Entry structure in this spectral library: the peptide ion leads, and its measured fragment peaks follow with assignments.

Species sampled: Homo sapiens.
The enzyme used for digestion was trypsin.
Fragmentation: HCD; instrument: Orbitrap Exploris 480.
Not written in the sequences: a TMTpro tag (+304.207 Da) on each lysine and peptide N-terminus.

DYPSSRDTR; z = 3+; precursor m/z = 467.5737
110.071; 11
112.087; 12 = immonium R-NH3
113.071; 5
115.052; 4
115.087; 8
116.071; 7
118.062; 3
119.066; 3
120.069; 4
136.076; 36 = immonium Y
144.077; 3
157.097; 3 = internal PS-CO
157.109; 4 = y(1)-H2O
158.093; 11 = y(1)-NH3
175.119; 39 = y(1)
185.092; 3 = internal PS
191.079; 3
194.081; 3
207.643; 2
215.114; 3
230.170; 5
232.141; 8
258.156; 2 = y(2)-H2O
259.140; 7 = y(2)-NH3
276.167; 100 = y(2)
286.151; 2
305.215; 7 = cleaved tag
323.225; 2
345.224; 3
348.256; 2
391.194; 4 = y(3)
401.196; 5 = y(7)-NH3++
409.710; 3 = y(7)++
411.198; 2
420.241; 32 = b(1)
451.320; 3
482.236; 2 = y(8)-H2O++
491.241; 19 = y(8)++
526.225; 5
527.286; 3
543.253; 4 = internal PSSRD
555.310; 5 = a(2)
563.278; 3 = b(7)++
583.305; 14 = b(2)
591.288; 2
617.300; 6 = y(5)-NH3
622.798; 3
634.331; 9 = y(5)
661.326; 4
662.311; 4
704.332; 13 = y(6)-NH3
706.315; 21
758.378; 5
776.386; 3
783.375; 2
801.385; 19 = y(7)-NH3
818.410; 4 = y(7)
825.371; 4
893.430; 2
964.452; 5 = y(8)-NH3
965.404; 3
968.423; 3
969.427; 4
1089.571; 3
Est. probability: 99%

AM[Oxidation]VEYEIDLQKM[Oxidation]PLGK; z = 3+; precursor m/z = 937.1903
110.071; 34
120.081; 20
136.076; 39 = immonium Y
155.082; 10
169.097; 9
169.134; 11
173.150; 10
175.119; 61
179.170; 11
183.149; 12
205.032; 10
211.145; 10
230.170; 98
232.177; 15
233.180; 38
272.136; 15
276.216; 15
289.162; 21
305.214; 100 = cleaved tag
348.257; 24 = a(1)
362.236; 9
376.252; 54 = b(1)
376.288; 18
388.288; 40
389.251; 10
404.283; 23
418.241; 21
420.241; 23
451.320; 64 = y(1)
459.289; 23 = b(2)-CH4SO
463.284; 34
489.262; 12
504.347; 26
508.342; 59 = y(2)
521.224; 9 = internal VEYE
522.357; 10
523.288; 14 = b(2)
548.371; 17
558.356; 13 = b(3)-CH4SO
617.413; 10
618.869; 9
622.355; 12 = b(3)
687.400; 35 = b(4)-CH4SO
689.454; 9
692.340; 19
718.478; 84 = y(4)
751.399; 26 = b(4)
801.515; 44 = y(5)-CH4SO
878.966; 12
894.528; 16
914.460; 13 = b(5)
916.132; 11
979.504; 19 = b(6)-CH4SO
989.458; 32
1043.504; 10 = b(6)
1081.605; 10
1191.559; 17
1207.617; 27 = b(8)-CH4SO
1263.229; 10
1271.618; 11 = b(8)
1293.133; 18
1296.138; 20
2385.745; 12
2469.172; 19
Est. probability: 99%

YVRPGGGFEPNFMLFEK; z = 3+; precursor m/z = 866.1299
110.071; 35
120.081; 77 = immonium F
136.076; 79 = immonium Y
158.093; 11
167.082; 11
169.097; 13
175.119; 46
185.092; 13
198.087; 19
212.103; 22 = internal PGG
227.102; 13
230.170; 88
233.181; 39
269.125; 12 = internal PGGG
274.187; 40
297.157; 11
305.215; 88 = cleaved tag
359.171; 12 = internal PNF
376.252; 13
388.288; 40
390.304; 16
392.247; 12
404.283; 24
418.298; 37
420.241; 15
451.320; 100 = y(1)
452.283; 19
468.278; 14 = b(1)
482.757; 13
483.259; 22
491.763; 14
492.264; 22
533.326; 13
550.390; 18
567.347; 12 = b(2)
580.363; 30 = y(2)
583.324; 15
592.346; 11
626.365; 24
634.342; 19 = b(9)++
674.416; 11
696.390; 29
725.890; 12
727.432; 32 = y(3)
739.889; 46 = b(11)++
767.426; 29
768.430; 30
781.385; 36
799.425; 24
805.457; 21
813.425; 26 = b(12)++
863.359; 21
878.941; 16 = b(13)++
881.470; 20
882.475; 23
918.542; 13
964.507; 25
982.518; 20
1082.579; 12
1239.681; 24 = a(9)
1267.677; 24 = b(9)
1841.979; 13
2115.741; 11
2469.146; 14
Est. probability: 99%

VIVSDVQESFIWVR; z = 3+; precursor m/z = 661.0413
110.071; 10
116.071; 4
120.081; 53 = immonium F
136.076; 12
152.057; 12
158.093; 7 = y(1)-NH3
159.092; 18 = immonium W
169.097; 6 = internal VS-H2O
175.119; 39 = y(1)
175.125; 4
187.108; 12 = internal VS
203.066; 7 = internal SD
207.113; 6 = internal SF-CO
212.103; 6
226.669; 10
228.134; 7 = internal VQ
230.170; 14
233.165; 5
235.108; 7 = internal SF
240.098; 6 = internal QE-H2O
241.082; 8
241.134; 5
257.161; 5 = y(2)-NH3
258.108; 6 = internal QE
258.160; 11 = internal WV-CO
274.188; 11 = y(2)
284.124; 4
286.155; 8 = internal WV
288.204; 5
300.171; 5 = internal IW
305.214; 21 = cleaved tag
323.226; 5
327.130; 4
348.191; 5 = internal SFI
364.151; 4 = internal ESF
376.288; 17 = a(1)
388.288; 5
404.283; 75 = b(1)
426.214; 4
443.240; 12 = y(3)-NH3
451.319; 18
460.267; 27 = y(3)
461.305; 5
489.372; 6 = a(2)
516.364; 6
517.367; 100 = b(2)
562.354; 8
573.350; 16 = y(4)
616.435; 26 = b(3)
685.455; 6 = b(4)-H2O
703.470; 6 = b(4)
720.419; 16 = y(5)
800.484; 5 = b(5)-H2O
807.449; 38 = y(6)
817.489; 7
818.494; 82 = b(5)
818.556; 5
861.467; 6
917.563; 12 = b(6)
918.484; 9 = y(7)-H2O
936.492; 35 = y(7)
1046.541; 5 = y(8)-H2O
1047.527; 12 = y(8)-NH3
1064.552; 25 = y(8)
Est. probability: 99%